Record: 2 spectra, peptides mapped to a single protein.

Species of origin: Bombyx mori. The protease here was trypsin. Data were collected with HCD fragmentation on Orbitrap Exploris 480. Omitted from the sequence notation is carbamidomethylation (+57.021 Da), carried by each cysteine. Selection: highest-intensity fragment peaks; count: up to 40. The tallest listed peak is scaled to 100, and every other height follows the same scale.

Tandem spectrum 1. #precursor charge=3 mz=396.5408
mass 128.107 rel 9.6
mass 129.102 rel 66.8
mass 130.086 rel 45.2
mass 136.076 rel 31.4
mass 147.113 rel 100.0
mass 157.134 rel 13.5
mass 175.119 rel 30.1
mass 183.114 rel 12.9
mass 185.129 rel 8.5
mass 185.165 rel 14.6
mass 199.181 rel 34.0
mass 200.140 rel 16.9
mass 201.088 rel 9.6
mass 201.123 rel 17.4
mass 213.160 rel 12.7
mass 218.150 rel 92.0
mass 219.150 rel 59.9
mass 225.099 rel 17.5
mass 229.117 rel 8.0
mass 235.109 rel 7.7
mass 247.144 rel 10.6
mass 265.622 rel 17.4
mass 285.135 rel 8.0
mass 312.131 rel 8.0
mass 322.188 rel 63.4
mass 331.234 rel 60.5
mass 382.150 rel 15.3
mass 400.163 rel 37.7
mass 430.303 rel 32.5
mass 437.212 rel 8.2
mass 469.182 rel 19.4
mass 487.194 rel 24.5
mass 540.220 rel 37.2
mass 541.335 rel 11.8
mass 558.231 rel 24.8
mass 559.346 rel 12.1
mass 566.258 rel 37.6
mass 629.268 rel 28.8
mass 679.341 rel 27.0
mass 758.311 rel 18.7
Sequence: DFHSAAEVLAK
Probability correct: 0.99
Alternative assignments: none close
Ion assignments:
y1: 147.113
y2: 218.150
y3: 331.234
y4: 430.303
y5: 559.346
b3: 400.163
b4: 487.194
b5: 558.231
b6: 629.268
b7: 758.311
y1-H2O: 129.102
y1-NH3: 130.086
y2-H2O: 200.140
y2-NH3: 201.123
y5-H2O: 541.335
b3-H2O: 382.150
b4-H2O: 469.182
b5-H2O: 540.220
a2: 235.109
int(LA-CO): 157.134
int(LA): 185.129
int(VL-CO): 185.165
int(AE): 201.088
int(VL): 213.160
int(HS): 225.099
int(EV): 229.117
int(FH): 285.135

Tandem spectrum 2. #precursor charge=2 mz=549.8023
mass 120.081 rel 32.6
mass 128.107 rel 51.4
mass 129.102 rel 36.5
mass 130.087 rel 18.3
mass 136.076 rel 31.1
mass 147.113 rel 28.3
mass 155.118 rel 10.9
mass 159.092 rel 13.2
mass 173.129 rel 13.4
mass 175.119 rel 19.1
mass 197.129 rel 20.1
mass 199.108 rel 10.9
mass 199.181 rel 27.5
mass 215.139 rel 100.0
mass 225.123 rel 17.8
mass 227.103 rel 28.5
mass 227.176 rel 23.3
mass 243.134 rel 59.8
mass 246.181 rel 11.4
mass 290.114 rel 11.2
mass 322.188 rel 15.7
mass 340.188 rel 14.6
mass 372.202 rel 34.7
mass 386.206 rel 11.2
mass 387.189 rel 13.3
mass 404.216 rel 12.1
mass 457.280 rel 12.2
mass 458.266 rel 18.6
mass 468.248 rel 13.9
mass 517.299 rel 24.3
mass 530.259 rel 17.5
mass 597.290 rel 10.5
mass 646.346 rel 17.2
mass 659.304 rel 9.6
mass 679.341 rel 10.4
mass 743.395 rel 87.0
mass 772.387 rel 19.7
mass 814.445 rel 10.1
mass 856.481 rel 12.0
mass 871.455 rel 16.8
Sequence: ELLPEIQEK
Probability correct: 0.90
Alternative assignments: none close
Ion assignments:
y1: 147.113
y3: 404.216
y4: 517.299
y5: 646.346
y6: 743.395
y6 2+: 372.202
y7: 856.481
b2: 243.134
y1-H2O: 129.102
y1-NH3: 130.087
y3-H2O: 386.206
y3-NH3: 387.189
b2-H2O: 225.123
a2: 215.139
int(PE-CO): 199.108
int(PE): 227.103
int(LPE): 340.188
int(PEIQ): 468.248
int(PEIQE): 597.290
Likely co-fragmented peptide: LLVIEPEER (2+), giving y1 175.119, b2 227.176, y4 530.259, y5 659.304, y6 772.387, y7 871.455

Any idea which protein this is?
Tetratricopeptide SHNi-TPR domain-containing protein (A0A8R2ALJ9).

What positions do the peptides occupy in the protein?
DFHSAAEVLAK (27-37), ELLPEIQEK (330-338).

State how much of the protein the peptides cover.
5%, that is 20 of 408 residues.